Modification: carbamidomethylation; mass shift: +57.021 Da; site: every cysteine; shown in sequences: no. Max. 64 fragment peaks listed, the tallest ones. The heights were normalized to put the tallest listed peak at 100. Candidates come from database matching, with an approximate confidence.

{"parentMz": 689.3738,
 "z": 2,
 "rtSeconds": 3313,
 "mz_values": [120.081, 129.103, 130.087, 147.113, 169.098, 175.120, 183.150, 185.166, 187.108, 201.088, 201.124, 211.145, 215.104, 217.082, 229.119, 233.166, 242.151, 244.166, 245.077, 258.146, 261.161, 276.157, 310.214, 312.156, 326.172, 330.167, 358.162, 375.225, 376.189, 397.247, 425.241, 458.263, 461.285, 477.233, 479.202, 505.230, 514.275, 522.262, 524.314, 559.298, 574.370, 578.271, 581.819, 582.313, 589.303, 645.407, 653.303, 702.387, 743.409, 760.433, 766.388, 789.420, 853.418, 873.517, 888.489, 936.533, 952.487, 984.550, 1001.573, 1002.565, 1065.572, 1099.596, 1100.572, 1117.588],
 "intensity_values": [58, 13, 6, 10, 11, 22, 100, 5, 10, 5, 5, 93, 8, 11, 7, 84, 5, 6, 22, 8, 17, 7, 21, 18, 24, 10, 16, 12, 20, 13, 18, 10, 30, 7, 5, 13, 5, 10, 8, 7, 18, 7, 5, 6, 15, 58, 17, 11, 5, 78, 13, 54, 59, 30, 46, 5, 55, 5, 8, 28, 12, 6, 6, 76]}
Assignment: FIDELDAIGTKR
Posterior probability: 50%
Could also be: FIDEIDAIGTKR [50%]
Leucine and isoleucine cannot be told apart here.
Annotated peaks under the best match: 120.08 [immonium F], 175.12 [y1], 201.12 [int(ID-CO)], 217.08 [int(DE-CO)], 229.12 [int(ID)], 233.17 [a2], 242.15 [int(AIG)], 245.08 [int(DE)], 261.16 [b2], 358.16 [int(IDE)], 376.19 [b3], 461.29 [y4], 477.23 [a4], 505.23 [b4], 559.30 [y10²⁺], 574.37 [y5], 645.41 [y6], 743.41 [y7-NH3], 760.43 [y7], 873.52 [y8], 984.55 [y9-H2O], 1002.57 [y9], 1100.57 [y10-NH3], 1117.59 [y10]
Probably mixed in: VDPLVSLMM[Oxidation]VEK (2+, m/z 688.86): 147.11 [y1], 215.10 [b2], 276.16 [y2], 312.16 [b3], 375.23 [y3], 425.24 [b4], 522.26 [y4], 653.30 [y5], 766.39 [y6], 853.42 [y7], 952.49 [y8], 1065.57 [y9]

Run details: Sampled organism(s): Homo sapiens. Note that fragmentation was by HCD.